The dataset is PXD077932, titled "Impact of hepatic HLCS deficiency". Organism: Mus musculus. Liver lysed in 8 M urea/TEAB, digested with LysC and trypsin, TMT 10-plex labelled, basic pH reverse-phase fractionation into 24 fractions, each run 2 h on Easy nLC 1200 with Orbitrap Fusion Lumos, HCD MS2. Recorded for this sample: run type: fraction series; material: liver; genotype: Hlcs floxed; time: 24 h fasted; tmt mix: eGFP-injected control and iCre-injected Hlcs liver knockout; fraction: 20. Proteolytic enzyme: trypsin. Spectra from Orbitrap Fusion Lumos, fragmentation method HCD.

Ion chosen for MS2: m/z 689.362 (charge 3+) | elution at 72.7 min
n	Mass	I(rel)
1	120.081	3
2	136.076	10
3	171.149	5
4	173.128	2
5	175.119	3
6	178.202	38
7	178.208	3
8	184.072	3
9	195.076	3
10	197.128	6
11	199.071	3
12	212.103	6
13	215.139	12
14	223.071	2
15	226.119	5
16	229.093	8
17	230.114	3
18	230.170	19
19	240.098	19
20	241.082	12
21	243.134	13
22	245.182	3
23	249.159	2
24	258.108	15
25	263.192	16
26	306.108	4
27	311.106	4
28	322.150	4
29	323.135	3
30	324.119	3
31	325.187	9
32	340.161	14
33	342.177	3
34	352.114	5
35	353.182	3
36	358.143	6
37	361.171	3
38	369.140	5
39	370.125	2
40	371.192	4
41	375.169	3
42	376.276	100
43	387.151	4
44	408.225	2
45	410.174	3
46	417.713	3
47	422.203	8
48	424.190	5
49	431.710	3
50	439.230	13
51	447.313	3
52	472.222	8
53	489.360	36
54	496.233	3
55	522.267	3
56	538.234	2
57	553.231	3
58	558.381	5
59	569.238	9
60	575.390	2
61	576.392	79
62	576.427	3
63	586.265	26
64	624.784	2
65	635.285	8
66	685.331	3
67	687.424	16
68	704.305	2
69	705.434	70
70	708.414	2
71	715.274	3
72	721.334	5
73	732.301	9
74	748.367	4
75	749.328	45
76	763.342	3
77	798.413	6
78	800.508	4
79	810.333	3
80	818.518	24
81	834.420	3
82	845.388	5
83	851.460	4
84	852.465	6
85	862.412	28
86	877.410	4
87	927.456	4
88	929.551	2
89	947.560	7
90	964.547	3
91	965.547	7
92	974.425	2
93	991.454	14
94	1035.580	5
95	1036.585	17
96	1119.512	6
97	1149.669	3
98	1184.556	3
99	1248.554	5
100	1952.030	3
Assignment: NPQVM[+15.9949]YLEQELESLK[+229.1629] (prob. 0.99)
Mods: oxidation on M5 and a TMT 6/10/11-plex tag on K15
Molecular formula: C88[13C]4H149N20[15N]O30S
Monoisotopic mass: 2065.0604 Da
Protein: Microtubule-associated tumor suppressor 1 homolog (Mtus1, Q5HZI1)
Residues: 1070-1084
Observed mass: 2065.064 Da
Fragment ions: 376.276 y_1 | 489.360 y_2 | 245.182 y_2^2+ | 576.392 y_3 | 705.434 y_4 | 818.518 y_5 | 947.560 y_6 | 1952.030 y_14 | 212.103 b_2 | 340.161 b_3 | 439.230 b_4 | 586.265 b_5 | 749.328 b_6 | 862.412 b_7 | 991.454 b_8 | 1119.512 b_9 | 1248.554 b_10 | 558.381 y_3-H2O | 687.424 y_4-H2O | 800.508 y_5-H2O | 929.551 y_6-H2O | 195.076 b_2-NH3 | 322.150 b_3-H2O | 323.135 b_3-NH3 | 422.203 b_4-NH3 | 522.267 b_5-CH4SO | 569.238 b_5-NH3 | 685.331 b_6-CH4SO | 732.301 b_6-NH3 | 798.413 b_7-CH4SO | 845.388 b_7-NH3 | 927.456 b_8-CH4SO | 974.425 b_8-NH3 | 1184.556 b_10-CH4SO | 721.334 a_6 | 834.420 a_7 | 215.139 int(LE-CO) | 226.119 int(PQ) | 230.114 int(EQ-CO) | 240.098 int(EQ-H2O) | 243.134 int(LE) | 258.108 int(EQ) | 311.106 int(M[+15.9949]Y) | 325.187 int(PQV) | 353.182 int(LEQ-H2O) | 369.140 int(EQE-H2O) | 371.192 int(LEQ) | 375.169 int(QVM[+15.9949]) | 387.151 int(EQE) | 410.174 int(VM[+15.9949]Y) | 424.190 int(M[+15.9949]YL) | 472.222 int(PQVM[+15.9949]) | 538.234 int(QVM[+15.9949]Y) | 553.231 int(M[+15.9949]YLE) | 635.285 int(PQVM[+15.9949]Y) | 748.367 int(PQVM[+15.9949]YL) | 136.076 immonium Y | 230.170 cleaved tag